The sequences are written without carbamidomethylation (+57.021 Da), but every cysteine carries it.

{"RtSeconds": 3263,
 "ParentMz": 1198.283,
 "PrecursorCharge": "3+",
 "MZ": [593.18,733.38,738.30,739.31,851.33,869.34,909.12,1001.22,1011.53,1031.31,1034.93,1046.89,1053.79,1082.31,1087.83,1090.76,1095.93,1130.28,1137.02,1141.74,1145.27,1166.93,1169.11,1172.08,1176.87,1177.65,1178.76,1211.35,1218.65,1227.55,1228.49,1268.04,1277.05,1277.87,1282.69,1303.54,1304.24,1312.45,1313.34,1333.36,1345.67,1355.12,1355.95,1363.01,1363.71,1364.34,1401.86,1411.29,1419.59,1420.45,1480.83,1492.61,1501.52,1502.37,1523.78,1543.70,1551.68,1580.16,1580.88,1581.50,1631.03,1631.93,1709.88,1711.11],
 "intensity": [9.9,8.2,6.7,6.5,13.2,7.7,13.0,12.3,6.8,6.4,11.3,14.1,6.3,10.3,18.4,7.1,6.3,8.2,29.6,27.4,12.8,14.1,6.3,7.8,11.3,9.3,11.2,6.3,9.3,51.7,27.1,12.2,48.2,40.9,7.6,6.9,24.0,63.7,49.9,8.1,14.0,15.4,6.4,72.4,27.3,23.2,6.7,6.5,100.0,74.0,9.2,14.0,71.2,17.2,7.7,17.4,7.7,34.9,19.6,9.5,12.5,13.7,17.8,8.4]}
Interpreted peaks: 1031.31 y(9), 733.38 y(13)²⁺, 1046.89 y(18)²⁺, 1090.76 y(19)²⁺ +S, 1176.87 y(21)²⁺ +AT, 1227.55 y(22)²⁺ +T, 1277.05 y(23)²⁺ +V, 1363.01 y(25)²⁺ +TA, 909.12 y(25)³⁺, 1419.59 y(26)²⁺ +I, 1001.22 y(27)³⁺ +Y, 1551.68 y(28)²⁺ +T, 1034.93 y(28)³⁺, 1580.16 y(29)²⁺ +G, 593.18 b(6), 869.34 b(8) +YI, 1709.88 b(32)²⁺, 738.30 b(7)-H2O, 851.33 b(8)-H2O, 1312.45 y(24)²⁺ or b(13)
ID: GEFTGTYITAVTATSNE[+14.0157]IKESPLHGTQNTINKR - 15%; alternatively GEFTGTYITAVTATSNEIKE[+14.0157]SPLHGTQNTINKR - 15%; alternatively GEFTGTYITAVTATSNEIK[+14.0157]ESPLHGTQNTINKR - 10%
The fragments leave the site open.
Precursor neutral mass: 3591.827 Da

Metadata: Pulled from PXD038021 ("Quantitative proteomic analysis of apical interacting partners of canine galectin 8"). The sample was taken from Canis lupus familiaris. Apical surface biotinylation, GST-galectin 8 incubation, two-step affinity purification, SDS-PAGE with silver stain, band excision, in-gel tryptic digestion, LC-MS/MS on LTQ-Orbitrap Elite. The sample: treatment: GST-galectin 8 pull-down; extract: apical biotinylation and two-step affinity purification. The proteins underwent trypsin digestion. MS instrument: LTQ Orbitrap Elite | fragmentation: CID. Fragment masses are of low resolution, good to about 0.5 m/z.